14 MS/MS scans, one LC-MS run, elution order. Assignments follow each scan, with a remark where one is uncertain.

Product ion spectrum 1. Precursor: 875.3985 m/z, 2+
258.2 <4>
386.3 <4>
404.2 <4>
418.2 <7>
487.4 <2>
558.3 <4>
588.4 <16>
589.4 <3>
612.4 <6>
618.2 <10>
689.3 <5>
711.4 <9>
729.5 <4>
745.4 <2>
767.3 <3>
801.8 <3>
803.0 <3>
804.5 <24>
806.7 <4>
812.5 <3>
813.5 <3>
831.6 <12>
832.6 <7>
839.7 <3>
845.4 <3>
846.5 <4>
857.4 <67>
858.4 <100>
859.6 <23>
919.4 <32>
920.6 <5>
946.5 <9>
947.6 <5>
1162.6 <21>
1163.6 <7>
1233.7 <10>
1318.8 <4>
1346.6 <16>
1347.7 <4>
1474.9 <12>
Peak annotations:
- 404.2: y3+
- 588.4: y5+
- 831.6: y7+
- 946.5: y8+
- 418.2: b4+
- 618.2: b6+
- 689.3: b7+
- 804.5: b8+
- 919.4: b9+
- 1162.6: b11+
- 1233.7: b12+
- 1346.6: b13+
- 1474.9: b14+
- 258.2: y2-H2O+
- 386.3: y3-H2O+
- 1318.8: a13+
- 589.4: y5+ M+1
- 832.6: y7+ M+1
- 920.6: b9+ M+1
- 947.6: y8+ M+1
- 1163.6: b11+ M+1
- 1347.7: b13+ M+1
Assignment: SSSRAEAN(+0.98)DQDAIQEK
Estimated probability: 98%

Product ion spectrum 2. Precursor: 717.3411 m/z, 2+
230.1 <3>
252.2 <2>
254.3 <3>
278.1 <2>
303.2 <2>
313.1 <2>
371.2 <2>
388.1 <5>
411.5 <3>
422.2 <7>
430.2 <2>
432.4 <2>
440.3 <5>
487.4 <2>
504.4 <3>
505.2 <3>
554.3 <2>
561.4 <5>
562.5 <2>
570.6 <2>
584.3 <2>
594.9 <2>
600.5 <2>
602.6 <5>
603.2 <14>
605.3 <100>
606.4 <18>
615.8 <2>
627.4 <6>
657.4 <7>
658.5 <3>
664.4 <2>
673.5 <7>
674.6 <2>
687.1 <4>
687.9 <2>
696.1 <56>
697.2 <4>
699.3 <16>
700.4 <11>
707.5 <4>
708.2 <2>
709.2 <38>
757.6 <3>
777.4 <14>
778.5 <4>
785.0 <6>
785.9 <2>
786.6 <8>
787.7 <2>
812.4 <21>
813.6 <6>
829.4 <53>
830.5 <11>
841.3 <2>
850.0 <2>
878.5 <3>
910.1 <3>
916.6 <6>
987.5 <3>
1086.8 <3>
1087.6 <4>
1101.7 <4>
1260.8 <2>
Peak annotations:
- 605.3: y6+
- 777.4: y8+
- 603.2: y12++
- 230.1: b2+
- 388.1: b4+
- 657.4: b6+
- 829.4: b8+
- 987.5: b10+
- 430.2: y4-NH3+
- 313.1: b3-H2O+
- 812.4: b8-NH3+
- 709.2: precursor-NH3++
- 606.4: y6+ M+1
- 658.5: b6+ M+1
- 778.5: y8+ M+1
- 813.6: b8-NH3+ M+1
- 830.5: b8+ M+1
Assignment: (+43.01)-GETGLRGDTGNTGR
Estimated probability: 85%

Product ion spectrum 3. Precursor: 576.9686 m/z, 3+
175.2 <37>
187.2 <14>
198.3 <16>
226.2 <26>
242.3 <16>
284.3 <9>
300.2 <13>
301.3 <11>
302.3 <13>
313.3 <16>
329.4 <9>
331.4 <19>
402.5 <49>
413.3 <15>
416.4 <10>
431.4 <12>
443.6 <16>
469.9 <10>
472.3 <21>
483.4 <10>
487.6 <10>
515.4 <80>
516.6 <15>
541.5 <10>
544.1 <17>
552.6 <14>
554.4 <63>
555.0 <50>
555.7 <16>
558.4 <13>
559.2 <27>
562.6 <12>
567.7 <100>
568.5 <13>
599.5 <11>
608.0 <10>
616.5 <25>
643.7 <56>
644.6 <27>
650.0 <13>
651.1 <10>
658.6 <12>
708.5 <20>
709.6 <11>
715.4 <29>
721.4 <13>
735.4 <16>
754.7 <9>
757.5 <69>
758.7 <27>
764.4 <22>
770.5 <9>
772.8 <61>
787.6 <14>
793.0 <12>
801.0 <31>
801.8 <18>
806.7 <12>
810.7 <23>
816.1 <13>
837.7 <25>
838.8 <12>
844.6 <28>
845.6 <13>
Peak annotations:
- 175.2: y1+
- 402.5: y3+
- 515.4: y4+
- 643.7: y5+
- 757.5: y6+
- 715.4: y12++
- 772.8: y13++
- 616.5: b5+
- 844.6: b7+
- 544.1: b9++
- 608.0: b10++
- 284.3: b2-NH3+
- 443.6: y7++ or b11+++
- 516.6: y4+ M+1
- 644.6: y5+ M+1
- 758.7: y6+ M+1
- 845.6: b7+ M+1
Assignment: (+57.02)-KDGEEIDKNQINIR
Estimated probability: 45%
Also possible: KDGEEIDK(+57.02)NQINIR 15%; K(+57.02)DGEEIDKNQINIR 10%
The fragments leave the site open.

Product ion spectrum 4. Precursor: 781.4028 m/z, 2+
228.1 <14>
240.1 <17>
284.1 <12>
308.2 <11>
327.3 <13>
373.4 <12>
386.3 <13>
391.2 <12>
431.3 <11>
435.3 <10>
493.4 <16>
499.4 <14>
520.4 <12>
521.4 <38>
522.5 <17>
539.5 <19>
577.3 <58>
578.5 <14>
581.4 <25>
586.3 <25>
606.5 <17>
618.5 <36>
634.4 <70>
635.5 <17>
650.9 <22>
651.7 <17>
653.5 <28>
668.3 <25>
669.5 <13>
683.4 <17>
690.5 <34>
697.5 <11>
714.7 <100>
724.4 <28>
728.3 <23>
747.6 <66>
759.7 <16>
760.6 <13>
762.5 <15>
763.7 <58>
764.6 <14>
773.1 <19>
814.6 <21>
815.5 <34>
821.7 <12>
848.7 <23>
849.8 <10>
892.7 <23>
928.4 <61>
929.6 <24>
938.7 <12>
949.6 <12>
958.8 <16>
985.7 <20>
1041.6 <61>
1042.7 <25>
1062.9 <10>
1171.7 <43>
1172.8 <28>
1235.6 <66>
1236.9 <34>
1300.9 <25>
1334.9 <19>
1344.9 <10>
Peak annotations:
- 391.2: y3+
- 520.4: y4+
- 577.3: y5+
- 815.5: y7+
- 928.4: y8+
- 1041.6: y9+
- 1235.6: y10+
- 618.5: y10++
- 1334.9: y11+
- 228.1: b2+
- 327.3: b3+
- 521.4: b4+
- 634.4: b5+
- 747.6: b6+
- 848.7: b7+
- 985.7: b8+
- 1171.7: b10+
- 1300.9: b11+
- 373.4: y3-H2O+
- 606.5: a5+
- 493.4: a4+ or b8++
- 522.5: b4+ M+1
- 578.5: y5+ M+1
- 635.5: b5+ M+1
- 849.8: b7+ M+1
- 929.6: y8+ M+1
- 1172.8: b10+ M+1
Assignment: NLVH(+57.02)IITHGEEKD
Estimated probability: 90%

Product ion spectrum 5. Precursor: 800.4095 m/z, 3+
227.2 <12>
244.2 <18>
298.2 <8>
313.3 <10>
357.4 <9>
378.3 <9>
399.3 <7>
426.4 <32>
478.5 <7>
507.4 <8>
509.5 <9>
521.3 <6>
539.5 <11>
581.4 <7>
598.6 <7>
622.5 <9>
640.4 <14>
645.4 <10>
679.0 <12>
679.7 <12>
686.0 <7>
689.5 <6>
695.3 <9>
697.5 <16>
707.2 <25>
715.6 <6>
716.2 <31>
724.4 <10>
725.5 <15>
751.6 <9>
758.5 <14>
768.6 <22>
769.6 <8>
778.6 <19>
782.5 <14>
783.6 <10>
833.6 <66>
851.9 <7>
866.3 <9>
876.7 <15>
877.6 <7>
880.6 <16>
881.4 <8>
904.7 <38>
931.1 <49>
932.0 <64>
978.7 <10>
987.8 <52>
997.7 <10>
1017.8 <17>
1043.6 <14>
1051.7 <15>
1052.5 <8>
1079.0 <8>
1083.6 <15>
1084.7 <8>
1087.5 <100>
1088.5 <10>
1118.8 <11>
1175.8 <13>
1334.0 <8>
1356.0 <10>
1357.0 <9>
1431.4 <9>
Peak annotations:
- 851.9: y14++
- 880.6: y15++
- 931.1: y16++
- 987.8: y17++
- 1051.7: y18++
- 1087.5: y19++
- 227.2: b2+
- 298.2: b3+
- 426.4: b4+
- 539.5: b5+
- 640.4: b6+
- 697.5: b7+
- 645.4: y5-NH3+
- 758.5: y6-H2O+
- 978.7: y17-H2O++
- 521.3: b5-H2O+
- 622.5: b6-H2O+
Assignment: ILAQITGTEHLTESENDNTK(+57.02)K
Estimated probability: 20%
Also possible: ILAQITGTEHLTESEND(+57.02)NTKK 5%; ILAQITGTEH(+57.02)LTESENDNTKK 5%
The fragments leave the site open.

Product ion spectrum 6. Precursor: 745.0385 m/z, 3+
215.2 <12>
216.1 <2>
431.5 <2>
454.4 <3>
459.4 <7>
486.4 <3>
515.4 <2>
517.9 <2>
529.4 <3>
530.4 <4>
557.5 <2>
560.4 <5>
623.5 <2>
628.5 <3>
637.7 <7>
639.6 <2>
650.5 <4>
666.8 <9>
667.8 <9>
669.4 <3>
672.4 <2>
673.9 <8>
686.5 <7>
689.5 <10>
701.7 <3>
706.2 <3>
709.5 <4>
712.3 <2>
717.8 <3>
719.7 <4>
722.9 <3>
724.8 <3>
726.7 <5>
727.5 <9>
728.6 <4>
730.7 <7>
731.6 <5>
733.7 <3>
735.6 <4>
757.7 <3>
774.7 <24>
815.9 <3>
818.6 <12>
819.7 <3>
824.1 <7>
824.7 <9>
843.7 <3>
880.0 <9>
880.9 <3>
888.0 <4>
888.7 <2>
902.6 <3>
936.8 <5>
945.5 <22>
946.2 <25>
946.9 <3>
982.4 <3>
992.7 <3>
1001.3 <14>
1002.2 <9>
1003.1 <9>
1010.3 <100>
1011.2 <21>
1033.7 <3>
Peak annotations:
- 560.4: y4+
- 689.5: y5+
- 818.6: y6+
- 1033.7: y8+
- 666.8: y10++
- 774.7: y12++
- 824.1: y13++
- 945.5: y15++
- 1010.3: y16++
- 215.2: b2+
- 459.4: b4+
- 686.5: b6+
- 672.4: y5-NH3+
- 1001.3: y16-H2O++
- 819.7: y6+ M+1
Assignment: TLEDQVSELK(+57.02)SKEEEQQR
Estimated probability: 40%
Also possible: TLEDQVSELKSK(+57.02)EEEQQR 20%; TLEDQVSE(+57.02)LKSKEEEQQR 15%
The fragments leave the site open.

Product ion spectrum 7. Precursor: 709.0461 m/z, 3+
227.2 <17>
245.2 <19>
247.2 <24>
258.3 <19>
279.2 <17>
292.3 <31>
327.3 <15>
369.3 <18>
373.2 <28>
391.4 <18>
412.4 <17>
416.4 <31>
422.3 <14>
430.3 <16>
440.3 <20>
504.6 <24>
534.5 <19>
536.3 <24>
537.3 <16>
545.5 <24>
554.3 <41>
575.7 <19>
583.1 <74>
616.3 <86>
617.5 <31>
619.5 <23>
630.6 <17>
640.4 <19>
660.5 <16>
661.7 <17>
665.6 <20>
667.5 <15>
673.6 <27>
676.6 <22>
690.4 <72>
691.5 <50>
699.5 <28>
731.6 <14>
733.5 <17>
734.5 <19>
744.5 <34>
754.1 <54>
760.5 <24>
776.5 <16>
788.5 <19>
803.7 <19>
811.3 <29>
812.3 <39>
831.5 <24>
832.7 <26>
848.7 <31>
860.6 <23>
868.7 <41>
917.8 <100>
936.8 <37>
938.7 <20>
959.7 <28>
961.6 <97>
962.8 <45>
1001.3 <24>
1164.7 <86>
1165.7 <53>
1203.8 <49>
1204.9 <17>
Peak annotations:
- 938.7: y8+
- 534.5: y9++
- 1164.7: y10+
- 583.1: y10++
- 754.1: y14++
- 917.8: y17++
- 292.3: b2+
- 391.4: b3+
- 504.6: b4+
- 619.5: b5+
- 690.4: b6+
- 848.7: b8+
- 961.6: b9+
- 258.3: y2-NH3+
- 630.6: y11-H2O++
- 760.5: b7-NH3+
- 831.5: b8-NH3+
- 962.8: b9+ M+1
- 1165.7: y10+ M+1
Assignment: YKVLN(+0.98)ASAIPEGQYIDSKK
Estimated probability: 98%

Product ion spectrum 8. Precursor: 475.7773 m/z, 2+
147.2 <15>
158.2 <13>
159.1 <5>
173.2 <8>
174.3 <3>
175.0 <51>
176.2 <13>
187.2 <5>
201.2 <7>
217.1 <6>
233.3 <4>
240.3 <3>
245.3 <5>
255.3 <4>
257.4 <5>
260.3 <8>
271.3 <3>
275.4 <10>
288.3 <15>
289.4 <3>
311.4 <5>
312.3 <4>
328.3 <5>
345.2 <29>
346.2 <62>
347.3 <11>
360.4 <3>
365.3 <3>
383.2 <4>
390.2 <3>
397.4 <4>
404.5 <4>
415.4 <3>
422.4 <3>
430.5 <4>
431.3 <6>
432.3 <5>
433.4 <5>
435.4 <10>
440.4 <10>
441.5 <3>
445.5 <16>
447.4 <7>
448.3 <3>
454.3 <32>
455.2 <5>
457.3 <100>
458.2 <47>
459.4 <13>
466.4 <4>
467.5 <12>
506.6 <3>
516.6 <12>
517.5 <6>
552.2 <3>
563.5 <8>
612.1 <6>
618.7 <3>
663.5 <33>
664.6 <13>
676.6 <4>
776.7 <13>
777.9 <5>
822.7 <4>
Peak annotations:
- 275.4: y2+
- 445.5: y4+
- 516.6: y5+
- 663.5: y6+
- 776.7: y7+
- 175.0: b1+
- 288.3: b2+
- 435.4: b3+
- 563.5: b5+
- 676.6: b6+
- 257.4: y2-H2O+
- 260.3: a2+
- 147.2: y1+ or a1+
- 664.6: y6+ M+1
Assignment: (+43.01)-MIFAGIKK
Estimated probability: 85%

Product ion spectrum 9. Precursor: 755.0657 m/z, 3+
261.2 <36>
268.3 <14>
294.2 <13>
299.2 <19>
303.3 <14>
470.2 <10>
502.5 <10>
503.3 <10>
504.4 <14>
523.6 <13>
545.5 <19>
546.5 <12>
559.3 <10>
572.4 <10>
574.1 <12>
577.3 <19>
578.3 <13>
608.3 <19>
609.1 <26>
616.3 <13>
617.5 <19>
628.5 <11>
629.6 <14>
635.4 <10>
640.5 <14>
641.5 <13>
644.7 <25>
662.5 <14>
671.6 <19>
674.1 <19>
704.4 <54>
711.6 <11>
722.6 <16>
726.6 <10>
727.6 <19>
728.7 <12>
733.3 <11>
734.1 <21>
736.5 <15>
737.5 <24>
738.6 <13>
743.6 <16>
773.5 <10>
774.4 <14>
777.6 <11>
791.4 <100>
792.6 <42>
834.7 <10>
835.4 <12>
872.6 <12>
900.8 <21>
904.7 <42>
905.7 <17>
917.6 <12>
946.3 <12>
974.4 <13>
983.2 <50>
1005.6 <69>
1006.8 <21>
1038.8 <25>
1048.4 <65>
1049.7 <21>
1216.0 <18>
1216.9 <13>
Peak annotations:
- 261.2: y3+
- 504.4: y5+
- 617.5: y6+
- 704.4: y7+
- 791.4: y8+
- 904.7: y9+
- 1005.6: y10+
- 608.3: y12++
- 674.1: y13++
- 983.2: y19++
- 299.2: b2+
- 1048.4: b9+
- 773.5: y8-H2O+
- 792.6: y8+ M+1
- 905.7: y9+ M+1
- 1006.8: y10+ M+1
Assignment: (+57.02)-LQGGKDFNMPLTISSLKDGGK
Estimated probability: 60%

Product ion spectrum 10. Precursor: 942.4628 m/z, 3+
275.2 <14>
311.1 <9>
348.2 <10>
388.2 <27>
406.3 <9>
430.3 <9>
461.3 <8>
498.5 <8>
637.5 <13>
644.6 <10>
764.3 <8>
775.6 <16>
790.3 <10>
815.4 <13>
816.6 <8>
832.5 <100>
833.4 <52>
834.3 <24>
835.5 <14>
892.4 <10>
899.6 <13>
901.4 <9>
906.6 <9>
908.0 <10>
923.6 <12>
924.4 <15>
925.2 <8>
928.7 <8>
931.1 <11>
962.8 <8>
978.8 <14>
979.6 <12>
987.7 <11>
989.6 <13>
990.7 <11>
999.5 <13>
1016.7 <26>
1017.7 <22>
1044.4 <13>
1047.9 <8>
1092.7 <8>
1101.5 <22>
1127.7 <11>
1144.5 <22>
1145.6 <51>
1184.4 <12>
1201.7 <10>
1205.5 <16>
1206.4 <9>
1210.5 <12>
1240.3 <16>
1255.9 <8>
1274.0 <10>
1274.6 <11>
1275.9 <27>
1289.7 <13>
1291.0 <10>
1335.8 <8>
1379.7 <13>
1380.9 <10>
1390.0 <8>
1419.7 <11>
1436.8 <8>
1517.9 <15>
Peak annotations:
- 275.2: y2+
- 775.6: y6+
- 832.5: y7+
- 1016.7: y9+
- 1145.6: y10+
- 1274.6: y11+
- 1044.4: y18++
- 1101.5: y19++
- 1210.5: y21++
- 899.6: y23+++
- 406.3: b3+
- 1436.8: b12+
- 498.5: y4-H2O+
- 1127.7: y10-H2O+
- 1092.7: y19-H2O++
- 1201.7: y21-H2O++
- 1419.7: b12-NH3+
- 388.2: b3-H2O+ or y6++
- 833.4: y7+ M+1
Assignment: EFEMSNLQSKIEDEQ(+0.98)ALGMQLQKK
Estimated probability: 45%
Also possible: EFEMSNLQ(+0.98)SKIEDEQALGMQLQKK 25%; EFEMSN(+0.98)LQSKIEDEQALGMQLQKK 15%
The fragments leave the site open.

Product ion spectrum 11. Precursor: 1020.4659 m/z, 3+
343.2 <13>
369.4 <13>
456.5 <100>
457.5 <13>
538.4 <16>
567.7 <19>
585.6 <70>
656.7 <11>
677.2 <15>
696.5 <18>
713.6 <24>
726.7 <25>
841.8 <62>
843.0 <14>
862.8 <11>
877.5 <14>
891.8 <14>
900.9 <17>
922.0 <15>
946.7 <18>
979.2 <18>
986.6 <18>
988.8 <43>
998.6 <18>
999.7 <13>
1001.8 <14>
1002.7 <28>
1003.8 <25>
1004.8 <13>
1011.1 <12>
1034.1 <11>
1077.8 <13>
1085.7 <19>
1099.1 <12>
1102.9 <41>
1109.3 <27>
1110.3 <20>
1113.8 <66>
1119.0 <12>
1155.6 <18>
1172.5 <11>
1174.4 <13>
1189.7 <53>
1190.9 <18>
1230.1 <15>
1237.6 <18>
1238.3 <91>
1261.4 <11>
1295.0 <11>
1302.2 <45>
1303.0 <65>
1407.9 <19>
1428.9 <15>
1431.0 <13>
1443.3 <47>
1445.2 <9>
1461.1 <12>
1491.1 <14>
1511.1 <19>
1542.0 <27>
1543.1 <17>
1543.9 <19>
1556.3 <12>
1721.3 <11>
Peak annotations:
- 456.5: y4+
- 585.6: y5+
- 713.6: y6+
- 841.8: y7+
- 988.8: y8+
- 1102.9: y9+
- 1189.7: y10+
- 1461.1: y13+
- 1261.4: y23++
- 538.4: b5+
- 726.7: b7+
- 1113.8: b10+
- 1428.9: b13+
- 1542.0: b14+
- 979.2: b19++
- 1085.7: a10+ or y9-NH3+
- 457.5: y4+ M+1
- 1190.9: y10+ M+1
- 1543.1: b14+ M+1
Assignment: DHGEVGMEEEPFALGAEASNFQQEPIAR via the M+1 peak
Estimated probability: 70%
Also possible: DHGEVGMEEEPFALGAEASN(+0.98)FQQEPIAR 5%
The 1 Da shift has two readings: isotope or deamidation.

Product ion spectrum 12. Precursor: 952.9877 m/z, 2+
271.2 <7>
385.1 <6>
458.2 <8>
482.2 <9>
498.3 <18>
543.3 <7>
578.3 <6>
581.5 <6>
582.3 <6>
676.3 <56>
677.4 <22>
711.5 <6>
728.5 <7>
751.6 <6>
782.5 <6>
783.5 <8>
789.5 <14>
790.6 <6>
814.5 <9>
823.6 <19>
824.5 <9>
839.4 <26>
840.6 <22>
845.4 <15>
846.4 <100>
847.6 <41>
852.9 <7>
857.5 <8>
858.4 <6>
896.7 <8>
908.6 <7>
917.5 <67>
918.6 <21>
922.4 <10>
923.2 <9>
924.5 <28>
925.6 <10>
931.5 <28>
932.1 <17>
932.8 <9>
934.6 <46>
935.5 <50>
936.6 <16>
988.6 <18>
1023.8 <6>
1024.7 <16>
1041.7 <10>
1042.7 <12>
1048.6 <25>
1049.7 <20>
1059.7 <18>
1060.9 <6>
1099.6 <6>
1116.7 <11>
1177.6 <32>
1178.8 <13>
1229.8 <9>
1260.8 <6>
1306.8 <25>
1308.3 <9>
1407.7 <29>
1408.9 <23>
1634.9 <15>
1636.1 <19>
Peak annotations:
- 676.3: y6+
- 789.5: y7+
- 846.4: y8+
- 917.5: y9+
- 1048.6: y10+
- 1177.6: y11+
- 1306.8: y12+
- 1407.7: y13+
- 1634.9: y15+
- 271.2: b2+
- 385.1: b3+
- 498.3: b4+
- 728.5: b6+
- 857.5: b7+
- 988.6: b8+
- 1059.7: b9+
- 1116.7: b10+
- 1229.8: b11+
- 543.3: y5-H2O+
- 581.5: b5-H2O+
- 711.5: b6-NH3+
- 839.4: b7-H2O+
- 1099.6: b10-NH3+
- 677.4: y6+ M+1
- 790.6: y7+ M+1
- 847.6: y8+ M+1
- 918.6: y9+ M+1
- 1049.7: y10+ M+1
- 1178.8: y11+ M+1
- 1636.1: y15+ M+1
Assignment: VK(+43.01)NLTEEMAGLDETIAK
Estimated probability: 85%

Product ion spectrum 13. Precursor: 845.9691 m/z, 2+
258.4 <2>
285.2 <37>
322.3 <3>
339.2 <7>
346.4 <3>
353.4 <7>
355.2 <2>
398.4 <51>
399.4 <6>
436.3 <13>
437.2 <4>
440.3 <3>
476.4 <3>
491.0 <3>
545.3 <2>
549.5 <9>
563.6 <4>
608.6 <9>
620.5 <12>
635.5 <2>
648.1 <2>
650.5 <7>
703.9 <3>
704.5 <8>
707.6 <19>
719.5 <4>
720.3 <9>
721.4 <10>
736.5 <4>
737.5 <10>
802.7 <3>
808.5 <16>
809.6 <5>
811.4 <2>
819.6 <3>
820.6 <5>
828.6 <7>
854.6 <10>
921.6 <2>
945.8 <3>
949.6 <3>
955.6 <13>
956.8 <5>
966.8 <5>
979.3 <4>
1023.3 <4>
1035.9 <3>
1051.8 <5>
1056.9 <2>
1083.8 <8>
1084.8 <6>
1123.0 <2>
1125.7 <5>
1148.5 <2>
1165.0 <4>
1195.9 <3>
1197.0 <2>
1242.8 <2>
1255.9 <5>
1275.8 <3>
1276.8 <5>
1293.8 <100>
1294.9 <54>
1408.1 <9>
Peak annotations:
- 322.3: y2+
- 436.3: y3+
- 549.5: y4+
- 620.5: y5+
- 707.6: y6+
- 854.6: y7+
- 955.6: y8+
- 1083.8: y9+
- 1293.8: y11+
- 285.2: b2+
- 398.4: b3+
- 608.6: b5+
- 736.5: b6+
- 1255.9: b11+
- 1275.8: y11-H2O+
- 1276.8: y11-NH3+
- 719.5: b6-NH3+
- 819.6: b7-H2O+
- 820.6: b7-NH3+
- 966.8: b8-H2O+
- 1125.7: b10-NH3+
- 399.4: b3+ M+1
- 437.2: y3+ M+1
- 1084.8: y9+ M+1
- 1294.9: y11+ M+1
Assignment: (+57.02)-INLPIQTFSALNFR
Estimated probability: 75%

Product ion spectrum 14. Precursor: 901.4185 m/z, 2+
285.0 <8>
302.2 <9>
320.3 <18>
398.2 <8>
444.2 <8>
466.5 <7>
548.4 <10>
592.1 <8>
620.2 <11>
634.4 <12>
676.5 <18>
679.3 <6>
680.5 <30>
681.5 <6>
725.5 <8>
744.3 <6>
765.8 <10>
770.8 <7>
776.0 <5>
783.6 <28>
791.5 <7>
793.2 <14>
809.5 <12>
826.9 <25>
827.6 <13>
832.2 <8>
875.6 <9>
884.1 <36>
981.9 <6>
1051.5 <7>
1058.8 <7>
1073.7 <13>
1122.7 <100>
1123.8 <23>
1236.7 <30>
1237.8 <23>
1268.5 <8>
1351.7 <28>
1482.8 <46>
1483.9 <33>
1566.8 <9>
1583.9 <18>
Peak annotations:
- 320.3: y3+
- 680.5: y6+
- 1058.8: y9+
- 809.5: y14++
- 744.3: b7+
- 1122.7: b10+
- 1236.7: b11+
- 1351.7: b12+
- 676.5: b12++
- 1482.8: b13+
- 1583.9: b14+
- 302.2: y3-H2O+
- 548.4: y5-H2O+
- 1566.8: b14-NH3+
- 681.5: y6+ M+1
- 1123.8: b10+ M+1
- 1237.8: b11+ M+1
- 1483.9: b13+ M+1
Assignment: AISDELDH(+57.02)ALNDMTSI
Estimated probability: 65%

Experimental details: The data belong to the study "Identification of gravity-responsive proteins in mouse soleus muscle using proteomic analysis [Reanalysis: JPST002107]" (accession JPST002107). Sample organism: Mus musculus. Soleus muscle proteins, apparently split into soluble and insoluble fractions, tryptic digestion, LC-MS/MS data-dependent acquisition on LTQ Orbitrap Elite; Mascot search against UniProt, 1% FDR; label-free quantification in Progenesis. Cleaved with trypsin. Instrument used: LTQ Orbitrap Elite. Fragmentation used: CID. Fragment masses are of low resolution, good to about 0.5 m/z.